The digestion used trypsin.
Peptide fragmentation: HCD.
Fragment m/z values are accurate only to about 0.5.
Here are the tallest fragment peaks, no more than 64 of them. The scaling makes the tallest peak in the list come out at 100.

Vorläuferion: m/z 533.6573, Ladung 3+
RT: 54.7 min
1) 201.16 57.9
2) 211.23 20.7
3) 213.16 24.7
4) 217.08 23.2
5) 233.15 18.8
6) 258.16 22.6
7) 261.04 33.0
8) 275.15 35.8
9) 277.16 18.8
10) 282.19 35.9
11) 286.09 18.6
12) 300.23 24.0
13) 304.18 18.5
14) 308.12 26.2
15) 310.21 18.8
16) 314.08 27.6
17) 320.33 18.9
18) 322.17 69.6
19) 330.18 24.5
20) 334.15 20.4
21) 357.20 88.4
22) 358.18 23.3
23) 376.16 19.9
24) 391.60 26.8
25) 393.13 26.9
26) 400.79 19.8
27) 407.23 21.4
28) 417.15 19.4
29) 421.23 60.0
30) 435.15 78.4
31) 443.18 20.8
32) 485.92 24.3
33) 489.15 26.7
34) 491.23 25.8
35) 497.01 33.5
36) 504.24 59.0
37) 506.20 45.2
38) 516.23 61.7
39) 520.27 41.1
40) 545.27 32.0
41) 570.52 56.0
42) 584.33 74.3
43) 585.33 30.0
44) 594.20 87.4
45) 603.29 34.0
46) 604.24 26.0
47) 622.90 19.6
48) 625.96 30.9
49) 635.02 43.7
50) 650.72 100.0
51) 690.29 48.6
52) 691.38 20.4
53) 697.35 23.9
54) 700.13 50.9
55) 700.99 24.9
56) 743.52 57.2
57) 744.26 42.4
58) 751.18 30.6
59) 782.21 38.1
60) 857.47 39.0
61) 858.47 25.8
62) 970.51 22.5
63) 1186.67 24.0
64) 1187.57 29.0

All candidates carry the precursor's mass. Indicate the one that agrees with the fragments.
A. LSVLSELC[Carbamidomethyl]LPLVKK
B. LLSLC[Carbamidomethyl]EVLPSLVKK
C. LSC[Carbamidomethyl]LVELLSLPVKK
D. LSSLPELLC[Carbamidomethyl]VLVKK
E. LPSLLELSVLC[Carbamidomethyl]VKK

Best fit: A
Matched b and y ions by option: 13 for A, 4 for B, 6 for C, 5 for D and 4 for E.

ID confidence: 0.99
Identified fragments: b2 = 201.16, y2-17 = 258.16, y2 = 275.15, b3-18 = 282.19, b3 = 300.23, y8(2+) = 485.92, y5 = 584.33, y5 isotope = 585.33, y10(2+) = 594.20, y11(2+) = 650.72, y6 = 697.35, y12(2+) = 700.13, y13(2+) = 743.52, y7 = 857.47, y7 isotope = 858.47, y8 = 970.51, y10 = 1186.67